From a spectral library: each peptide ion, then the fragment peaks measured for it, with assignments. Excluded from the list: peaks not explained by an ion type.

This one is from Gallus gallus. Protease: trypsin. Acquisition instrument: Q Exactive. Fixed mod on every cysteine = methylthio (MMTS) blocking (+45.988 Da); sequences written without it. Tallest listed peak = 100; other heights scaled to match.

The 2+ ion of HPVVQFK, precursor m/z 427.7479
add_peak(110.072, 100)[Imm-H] add_peak(120.081, 15)[Imm-F] add_peak(130.087, 10)[y_1-NH3] add_peak(147.111, 15)[y_1] add_peak(197.129, 13)[internal PV]
add_peak(235.121, 10)[b_2] add_peak(294.180, 10)[y_2] add_peak(296.197, 6)[internal PVV] add_peak(316.176, 7)[b_3-H2O] add_peak(405.216, 6)[y_3-NH3]
add_peak(418.743, 5)[precursor-H2O^2] add_peak(424.255, 7)[internal PVVQ] add_peak(521.309, 10)[y_4] add_peak(543.306, 6)[b_5-H2O] add_peak(620.377, 6)[y_5]
add_peak(717.429, 16)[y_6]
P(correct): 0.99

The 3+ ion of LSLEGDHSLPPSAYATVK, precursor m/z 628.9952
add_peak(110.072, 30)[Imm-H] add_peak(136.076, 52)[Imm-Y] add_peak(147.110, 34)[y_1] add_peak(201.122, 40)[b_2] add_peak(418.730, 22)[y_8^2]
add_peak(467.256, 60)[y_9^2] add_peak(581.331, 12)[y_5] add_peak(724.359, 12)[a_7] add_peak(734.344, 11)[b_7-H2O] add_peak(739.402, 23)[y_7]
add_peak(752.356, 22)[b_7] add_peak(821.379, 36)[b_8-H2O] add_peak(836.448, 68)[y_8] add_peak(839.386, 35)[b_8] add_peak(842.931, 14)[y_16^2]
add_peak(886.448, 24)[y_17^2] add_peak(933.502, 100)[y_9] add_peak(952.474, 21)[b_9]
P(correct): 0.99

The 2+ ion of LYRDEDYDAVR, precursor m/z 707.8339
add_peak(112.087, 12)[Imm-R-NH3] add_peak(136.076, 54)[Imm-Y] add_peak(175.119, 100)[y_1] add_peak(249.159, 25)[a_2] add_peak(345.224, 79)[y_3]
add_peak(535.729, 14)[b_8^2] add_peak(548.286, 10)[b_4] add_peak(623.315, 45)[y_5] add_peak(792.352, 56)[b_6] add_peak(982.411, 25)[y_8]
add_peak(1070.443, 74)[b_8] add_peak(1121.477, 16)[y_9-NH3] add_peak(1141.478, 26)[b_9] add_peak(1240.555, 10)[b_10]
P(correct): 0.99

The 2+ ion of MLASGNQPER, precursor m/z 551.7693
add_peak(101.070, 21)[Imm-Q] add_peak(104.053, 28)[Imm-M] add_peak(175.118, 56)[y_1] add_peak(217.135, 98)[a_2] add_peak(245.132, 28)[b_2]
add_peak(700.336, 18)[y_6] add_peak(787.366, 48)[y_7] add_peak(858.406, 100)[y_8] add_peak(971.491, 17)[y_9]
P(correct): 0.98

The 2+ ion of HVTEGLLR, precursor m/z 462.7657
add_peak(110.072, 100)[Imm-H] add_peak(175.119, 27)[y_1] add_peak(201.123, 7)[internal VT] add_peak(209.138, 49)[a_2] add_peak(237.135, 22)[b_2]
add_peak(458.309, 9)[y_4] add_peak(587.353, 4)[y_5] add_peak(688.399, 49)[y_6] add_peak(787.470, 29)[y_7]
P(correct): 0.99